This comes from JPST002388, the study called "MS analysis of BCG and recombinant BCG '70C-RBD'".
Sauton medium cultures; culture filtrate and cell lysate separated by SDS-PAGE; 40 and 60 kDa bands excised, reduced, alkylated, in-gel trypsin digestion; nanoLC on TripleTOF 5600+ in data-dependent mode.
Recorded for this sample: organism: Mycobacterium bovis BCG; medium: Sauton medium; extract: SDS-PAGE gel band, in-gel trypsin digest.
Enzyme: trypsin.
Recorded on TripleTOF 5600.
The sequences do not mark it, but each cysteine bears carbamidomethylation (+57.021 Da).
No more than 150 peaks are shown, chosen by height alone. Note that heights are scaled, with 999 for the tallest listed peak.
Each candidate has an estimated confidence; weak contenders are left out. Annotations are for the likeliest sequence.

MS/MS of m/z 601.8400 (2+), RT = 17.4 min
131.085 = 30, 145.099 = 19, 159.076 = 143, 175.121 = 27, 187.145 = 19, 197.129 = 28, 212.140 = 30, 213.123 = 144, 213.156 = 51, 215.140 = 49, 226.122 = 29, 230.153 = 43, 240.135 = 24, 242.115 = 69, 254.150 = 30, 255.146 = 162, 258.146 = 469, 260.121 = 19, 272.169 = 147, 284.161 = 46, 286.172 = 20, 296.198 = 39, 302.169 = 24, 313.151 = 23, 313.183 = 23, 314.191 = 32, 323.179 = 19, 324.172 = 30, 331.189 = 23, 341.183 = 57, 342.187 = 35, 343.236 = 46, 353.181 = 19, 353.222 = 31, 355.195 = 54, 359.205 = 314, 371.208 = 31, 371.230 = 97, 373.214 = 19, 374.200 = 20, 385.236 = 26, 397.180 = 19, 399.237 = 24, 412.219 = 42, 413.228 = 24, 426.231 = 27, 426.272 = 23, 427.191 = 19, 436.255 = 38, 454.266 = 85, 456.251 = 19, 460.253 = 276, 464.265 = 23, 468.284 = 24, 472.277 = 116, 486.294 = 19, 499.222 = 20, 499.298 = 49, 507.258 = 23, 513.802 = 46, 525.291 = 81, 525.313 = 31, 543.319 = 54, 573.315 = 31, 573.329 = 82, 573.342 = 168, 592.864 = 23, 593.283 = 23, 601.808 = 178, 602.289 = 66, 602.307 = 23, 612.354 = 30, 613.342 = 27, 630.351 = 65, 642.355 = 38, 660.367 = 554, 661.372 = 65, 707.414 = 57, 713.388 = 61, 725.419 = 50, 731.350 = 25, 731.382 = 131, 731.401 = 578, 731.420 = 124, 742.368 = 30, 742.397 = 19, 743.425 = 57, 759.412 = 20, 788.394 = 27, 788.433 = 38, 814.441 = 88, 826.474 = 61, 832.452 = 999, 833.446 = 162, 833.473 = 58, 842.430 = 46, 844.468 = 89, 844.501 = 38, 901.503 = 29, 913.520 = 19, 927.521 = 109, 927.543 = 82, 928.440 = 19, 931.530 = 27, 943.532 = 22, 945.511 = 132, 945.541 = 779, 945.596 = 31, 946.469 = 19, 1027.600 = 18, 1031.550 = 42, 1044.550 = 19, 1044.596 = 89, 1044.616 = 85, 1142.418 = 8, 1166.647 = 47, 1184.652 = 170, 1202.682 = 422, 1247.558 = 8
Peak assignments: 175.121 y1, 272.169 y2, 359.205 y3, 460.253 y4, 573.342 y5, 660.367 y6, 731.401 y7, 832.452 y8, 945.541 y9, 1044.596 y10, 159.076 b2, 258.146 b3, 371.230 b4, 472.277 b5, 543.319 b6, 630.351 b7, 743.425 b8, 844.468 b9, 931.530 b10, 255.146 y2-NH3, 642.355 y6-H2O, 713.388 y7-H2O, 814.441 y8-H2O, 927.521 y9-H2O, 464.265 y9-H2O++, 1027.600 y10-NH3, 513.802 y10-H2O++, 240.135 b3-H2O, 353.222 b4-H2O, 454.266 b5-H2O, 525.313 b6-H2O, 725.419 b8-H2O, 826.474 b9-H2O, 230.153 a3, 343.236 a4, 1202.682 precursor, 187.145 int(LT-CO), 197.129 int(LT-H2O), 215.140 int(LT), 284.161 int(SLT-H2O), 302.169 int(SLT), 661.372 y6 iso1
Sequences that fit: {"SAVLTASLTSPR": "99%"}
Molecular formula: C51H91N15O18 | Share of listed intensity explained: 67%